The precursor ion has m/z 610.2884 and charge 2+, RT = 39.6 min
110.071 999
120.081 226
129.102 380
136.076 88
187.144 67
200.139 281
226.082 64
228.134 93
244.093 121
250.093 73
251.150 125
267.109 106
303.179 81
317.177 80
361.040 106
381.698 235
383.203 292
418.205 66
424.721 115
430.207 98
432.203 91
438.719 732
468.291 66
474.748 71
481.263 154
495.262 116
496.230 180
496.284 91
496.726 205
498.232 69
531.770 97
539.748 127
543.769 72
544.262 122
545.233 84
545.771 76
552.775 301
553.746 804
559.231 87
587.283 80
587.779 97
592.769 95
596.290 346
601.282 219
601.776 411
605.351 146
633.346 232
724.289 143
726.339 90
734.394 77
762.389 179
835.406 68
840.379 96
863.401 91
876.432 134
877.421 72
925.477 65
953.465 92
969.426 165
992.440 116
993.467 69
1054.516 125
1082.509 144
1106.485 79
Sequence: LHENIDDPE[-18.0106]R [leaning]; alternatively IHENIDDPE[-18.0106]R [doubtful]
Mass alone cannot separate the I and L versions.
Peak annotations (best match):
110.071,imm H
251.150,b(2)
383.203,y(3)
498.232,y(4)
545.233,y(9)-NH3^2
553.746,y(9)^2
601.282,precursor-H2O^2
601.776,precursor-NH3^2
726.339,y(6)
840.379,y(7)
969.426,y(8)
1106.485,y(9)

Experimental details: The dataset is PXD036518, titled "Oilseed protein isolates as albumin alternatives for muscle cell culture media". Conditions of this sample: organism: Brassica napus; material: rapeseed protein isolate; extract: alkaline extraction, acid precipitation, soluble at pH 7.2, ultrafiltration 3 kDa. The peptides result from digestion with trypsin. Instrument: Orbitrap Exploris 480 (fragmentation by HCD).